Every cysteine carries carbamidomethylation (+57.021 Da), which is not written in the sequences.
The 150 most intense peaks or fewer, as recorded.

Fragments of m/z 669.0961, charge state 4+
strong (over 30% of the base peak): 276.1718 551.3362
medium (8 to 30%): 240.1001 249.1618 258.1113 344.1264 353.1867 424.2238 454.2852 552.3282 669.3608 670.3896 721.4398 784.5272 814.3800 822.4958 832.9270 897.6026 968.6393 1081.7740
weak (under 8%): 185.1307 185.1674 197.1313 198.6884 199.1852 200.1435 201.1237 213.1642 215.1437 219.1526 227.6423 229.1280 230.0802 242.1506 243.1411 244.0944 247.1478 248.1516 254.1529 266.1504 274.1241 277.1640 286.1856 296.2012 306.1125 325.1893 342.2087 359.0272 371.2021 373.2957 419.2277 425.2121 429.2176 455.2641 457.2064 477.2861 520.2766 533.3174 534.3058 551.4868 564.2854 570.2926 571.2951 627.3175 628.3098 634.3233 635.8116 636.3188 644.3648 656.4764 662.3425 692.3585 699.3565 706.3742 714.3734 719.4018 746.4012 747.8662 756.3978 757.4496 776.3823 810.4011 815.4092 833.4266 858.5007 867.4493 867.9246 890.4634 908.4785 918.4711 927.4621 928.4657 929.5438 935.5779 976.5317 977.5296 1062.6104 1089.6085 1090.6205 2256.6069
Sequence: ALYALQEEMLQLSQQLDASEQHK, fairly confident, 90%
Modifications: none; Monoisotopic mass: 2672.3116 Da; Mass error: +16.3 ppm; Matched intensity: 9%; From protein: mRNA export factor GLE1 (GLE1, Q53GS7); Taxon: Homo sapiens; Residues whose order the peaks leave open: A1-L2, Y3-A4, L5-E8, M9-L10, S13-Q15, S19-K23
Fragment assignments:
mz,ion
628.31,y5
699.36,y6
814.38,y7
927.46,y8
635.81,y11^2+
692.36,y12^2+
756.40,y13^2+
185.13,b2
419.23,b4
918.47,b8
747.87,y13-NH3^2+
636.32,y11^2+ M+1
928.47,y8 M+1

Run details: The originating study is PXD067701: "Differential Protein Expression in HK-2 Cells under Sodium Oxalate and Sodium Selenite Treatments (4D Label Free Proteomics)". This one is from Homo sapiens. The sample: strain: HK-2; material: cells. enzyme=trypsin. Precursors were fragmented using HCD; instrument: Q Exactive.